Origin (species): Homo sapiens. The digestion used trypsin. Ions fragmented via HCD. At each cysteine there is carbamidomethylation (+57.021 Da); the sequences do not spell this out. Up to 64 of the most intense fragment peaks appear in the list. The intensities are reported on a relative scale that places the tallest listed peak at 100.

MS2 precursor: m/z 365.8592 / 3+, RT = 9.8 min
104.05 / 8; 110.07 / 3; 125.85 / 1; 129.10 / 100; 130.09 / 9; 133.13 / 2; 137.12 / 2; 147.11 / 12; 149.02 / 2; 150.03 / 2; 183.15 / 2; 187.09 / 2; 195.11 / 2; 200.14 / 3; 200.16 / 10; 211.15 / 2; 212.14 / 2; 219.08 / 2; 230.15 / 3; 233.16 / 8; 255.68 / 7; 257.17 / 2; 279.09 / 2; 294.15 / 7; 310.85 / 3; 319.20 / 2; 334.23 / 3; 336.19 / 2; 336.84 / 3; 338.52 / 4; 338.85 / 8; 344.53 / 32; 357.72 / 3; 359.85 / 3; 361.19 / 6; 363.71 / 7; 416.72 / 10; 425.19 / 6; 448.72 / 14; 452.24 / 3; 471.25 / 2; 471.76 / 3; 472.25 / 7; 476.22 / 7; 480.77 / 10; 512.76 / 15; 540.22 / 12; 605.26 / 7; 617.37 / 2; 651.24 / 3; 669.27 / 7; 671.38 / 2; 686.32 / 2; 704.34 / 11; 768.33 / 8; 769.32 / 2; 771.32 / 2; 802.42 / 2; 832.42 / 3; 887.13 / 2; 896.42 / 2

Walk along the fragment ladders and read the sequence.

Taking the precursor at m/z 365.8592 with its charge of 3+, we get a neutral mass of 1094.556 Da.

y ladder as read from the C-terminus, with water plus a proton (19.018) as the base:
y1 147.11: +128.09 = K
y2 294.15: +147.04 = M(+15.99)
y3 425.19: +131.04 = M
y4 540.22: +115.03 = D
y5 669.27: +129.05 = E
y6 768.33: +99.06 = V
y7 896.42: +128.09 = K
From the final y ion to the whole peptide (MH+): 199.14 = tentatively A + K, order unknown

b series, read from the N-terminus, starting from a proton (1.007):
b2 200.14: +199.13 = tentatively A + K, order unknown
b? 671.38: +471.24 = a stretch of undetermined residues
b? 802.42: +131.04 = M
Between the last b ion and the whole peptide (MH+ - H2O): 275.13 = tentatively F + Q, or K + M(+15.99), order unknown

The steps fix <199.13>KVEDMM(+15.99)K, where a mass stands for residues that they leave open.

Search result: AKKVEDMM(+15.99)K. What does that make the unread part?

AK weighs 199.132, for the gap of 199.13.
Calculated mass 1094.546 Da; observed 1094.556 Da.

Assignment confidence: secure
Matched peaks: 147.11 = y1 | 294.15 = y2 | 425.19 = y3 | 540.22 = y4 | 669.27 = y5 | 768.33 = y6 | 896.42 = y7 | 448.72 = y7++ | 512.76 = y8++ | 200.14 = b2 | 671.38 = b6 | 336.19 = b6++ | 802.42 = b7 | 129.10 = y1-H2O | 130.09 = y1-NH3 | 230.15 = y2-CH4SO | 361.19 = y3-CH4SO | 476.22 = y4-CH4SO | 605.26 = y5-CH4SO | 704.34 = y6-CH4SO | 416.72 = y7-CH4SO++ | 480.77 = y8-CH4SO++ | 344.53 = precursor-CH4SO+++ | 359.85 = precursor-H2O+++ | 104.05 = Imm-M